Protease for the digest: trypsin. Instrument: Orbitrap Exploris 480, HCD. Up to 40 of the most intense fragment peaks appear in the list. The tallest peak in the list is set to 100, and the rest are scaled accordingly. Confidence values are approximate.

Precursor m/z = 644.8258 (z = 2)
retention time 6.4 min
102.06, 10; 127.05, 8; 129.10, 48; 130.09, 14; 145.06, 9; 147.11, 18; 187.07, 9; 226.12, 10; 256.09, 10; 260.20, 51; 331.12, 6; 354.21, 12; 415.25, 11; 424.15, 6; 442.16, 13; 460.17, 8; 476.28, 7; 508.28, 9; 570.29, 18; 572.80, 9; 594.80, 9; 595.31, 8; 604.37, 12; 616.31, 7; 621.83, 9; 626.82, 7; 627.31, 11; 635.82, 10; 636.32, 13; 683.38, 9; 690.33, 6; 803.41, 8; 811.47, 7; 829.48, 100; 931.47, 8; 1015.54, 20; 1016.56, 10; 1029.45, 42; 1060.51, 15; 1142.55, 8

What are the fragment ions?
147.11 y(1) +K, 260.20 y(2) +L, 476.28 y(4) +TD, 604.37 y(5) +K, 829.48 y(7) +PQ, 415.25 y(7) 2+, 1015.54 y(9) +GE, 508.28 y(9) 2+, 572.80 y(10) 2+ +E, 616.31 y(11) 2+ +S, 145.06 b(2) +GS, 331.12 b(4) +EG, 460.17 b(5) +E, 1029.45 b(10), 1142.55 b(11) +L, 129.10 y(1)-H2O, 130.09 y(1)-NH3, 811.47 y(7)-H2O, 127.05 b(2)-H2O, 256.09 b(3)-H2O, 442.16 b(5)-H2O, 635.82 prec-H2O 2+, 187.07 internal EG, 226.12 internal PQ, 570.29 internal PQKTD, 683.38 internal PQKTDL, 102.06 immonium E, 636.32 prec-H2O 2+ 13C

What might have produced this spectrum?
{"GSEGEPQKTDLK": "99%"}